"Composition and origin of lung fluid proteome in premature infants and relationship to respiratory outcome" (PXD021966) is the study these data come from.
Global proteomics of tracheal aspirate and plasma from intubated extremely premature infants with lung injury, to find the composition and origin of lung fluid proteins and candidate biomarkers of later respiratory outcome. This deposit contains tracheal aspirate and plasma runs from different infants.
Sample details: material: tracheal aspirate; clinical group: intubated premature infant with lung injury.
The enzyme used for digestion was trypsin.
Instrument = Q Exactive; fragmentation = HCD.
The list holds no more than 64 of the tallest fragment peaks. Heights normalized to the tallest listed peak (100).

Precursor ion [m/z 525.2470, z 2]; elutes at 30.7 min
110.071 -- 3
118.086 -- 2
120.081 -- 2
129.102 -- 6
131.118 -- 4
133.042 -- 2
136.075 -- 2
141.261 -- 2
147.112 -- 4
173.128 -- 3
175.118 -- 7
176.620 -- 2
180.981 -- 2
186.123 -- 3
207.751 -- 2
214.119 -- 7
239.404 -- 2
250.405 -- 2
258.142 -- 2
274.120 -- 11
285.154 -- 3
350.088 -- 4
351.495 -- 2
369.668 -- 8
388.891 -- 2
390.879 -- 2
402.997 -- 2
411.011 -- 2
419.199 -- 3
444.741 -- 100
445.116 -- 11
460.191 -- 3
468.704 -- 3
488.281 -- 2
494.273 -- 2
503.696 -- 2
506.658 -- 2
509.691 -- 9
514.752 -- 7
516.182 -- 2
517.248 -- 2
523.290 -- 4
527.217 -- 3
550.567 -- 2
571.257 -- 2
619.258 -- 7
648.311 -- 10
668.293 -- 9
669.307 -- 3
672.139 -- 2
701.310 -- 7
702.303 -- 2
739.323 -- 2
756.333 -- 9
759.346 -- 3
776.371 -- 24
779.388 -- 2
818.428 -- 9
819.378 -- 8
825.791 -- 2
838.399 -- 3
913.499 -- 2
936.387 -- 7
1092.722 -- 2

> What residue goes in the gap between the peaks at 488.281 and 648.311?
Taking the difference yields 160.030, in agreement with cysteine (C) with carbamidomethylation, residue mass 160.031.

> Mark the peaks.
  175.118 y1
  488.281 y4
  648.311 y5
  776.371 y6
  468.704 y7(2+)
  274.120 b2
  759.346 y6-NH3
  460.191 y7-NH3(2+)
  133.042 immonium C(cam)

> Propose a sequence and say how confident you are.
- IC[+57.0215]QC[+57.0215]LAER, probability 0.99

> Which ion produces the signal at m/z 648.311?
mz=648.311; ion=y5; description=the last 5 residues (CLAER), charge 1+